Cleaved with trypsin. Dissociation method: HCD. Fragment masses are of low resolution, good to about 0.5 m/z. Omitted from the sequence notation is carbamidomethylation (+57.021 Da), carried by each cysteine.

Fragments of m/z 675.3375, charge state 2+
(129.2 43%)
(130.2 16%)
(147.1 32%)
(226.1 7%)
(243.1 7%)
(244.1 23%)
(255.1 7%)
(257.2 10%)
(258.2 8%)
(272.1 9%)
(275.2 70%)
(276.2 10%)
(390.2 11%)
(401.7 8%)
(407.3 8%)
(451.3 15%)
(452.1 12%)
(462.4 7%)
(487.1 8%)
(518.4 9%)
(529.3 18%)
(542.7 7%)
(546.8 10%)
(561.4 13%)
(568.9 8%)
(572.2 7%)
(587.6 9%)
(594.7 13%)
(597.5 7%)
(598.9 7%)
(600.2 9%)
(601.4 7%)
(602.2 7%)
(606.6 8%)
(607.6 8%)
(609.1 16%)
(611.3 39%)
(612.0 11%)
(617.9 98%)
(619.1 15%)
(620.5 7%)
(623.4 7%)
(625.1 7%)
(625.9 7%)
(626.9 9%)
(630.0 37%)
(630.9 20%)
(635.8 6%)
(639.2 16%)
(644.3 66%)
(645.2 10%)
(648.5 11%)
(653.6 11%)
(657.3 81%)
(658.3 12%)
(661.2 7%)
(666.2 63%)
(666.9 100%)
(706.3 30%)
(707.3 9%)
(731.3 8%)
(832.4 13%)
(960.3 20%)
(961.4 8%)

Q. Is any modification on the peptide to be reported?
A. Negative.

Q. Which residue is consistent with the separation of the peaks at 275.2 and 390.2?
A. Peak-to-peak difference 115.0; matches aspartate (D), residue mass 115.0.

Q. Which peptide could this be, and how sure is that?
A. DRASVDSTQDKK [very high]

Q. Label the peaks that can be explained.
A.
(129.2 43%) y1-H2O
(130.2 16%) ?
(147.1 32%) y1
(226.1 7%) ?
(243.1 7%) ?
(244.1 23%) a2
(255.1 7%) b2-NH3
(257.2 10%) y2-H2O
(258.2 8%) ?
(272.1 9%) b2
(275.2 70%) y2
(276.2 10%) ?
(390.2 11%) y3
(401.7 8%) ?
(407.3 8%) ?
(451.3 15%) ?
(452.1 12%) ?
(462.4 7%) ?
(487.1 8%) ?
(518.4 9%) y4
(529.3 18%) b5
(542.7 7%) ?
(546.8 10%) ?
(561.4 13%) ?
(568.9 8%) ?
(572.2 7%) ?
(587.6 9%) ?
(594.7 13%) ?
(597.5 7%) ?
(598.9 7%) ?
(600.2 9%) ?
(601.4 7%) ?
(602.2 7%) ?
(606.6 8%) ?
(607.6 8%) ?
(609.1 16%) ?
(611.3 39%) ?
(612.0 11%) ?
(617.9 98%) y11++
(619.1 15%) ?
(620.5 7%) ?
(623.4 7%) ?
(625.1 7%) ?
(625.9 7%) ?
(626.9 9%) ?
(630.0 37%) ?
(630.9 20%) ?
(635.8 6%) ?
(639.2 16%) ?
(644.3 66%) b6
(645.2 10%) b6 13C
(648.5 11%) ?
(653.6 11%) ?
(657.3 81%) ?
(658.3 12%) ?
(661.2 7%) ?
(666.2 63%) precursor-H2O++
(666.9 100%) ?
(706.3 30%) y6
(707.3 9%) y6 13C
(731.3 8%) b7
(832.4 13%) b8
(960.3 20%) b9
(961.4 8%) b9 13C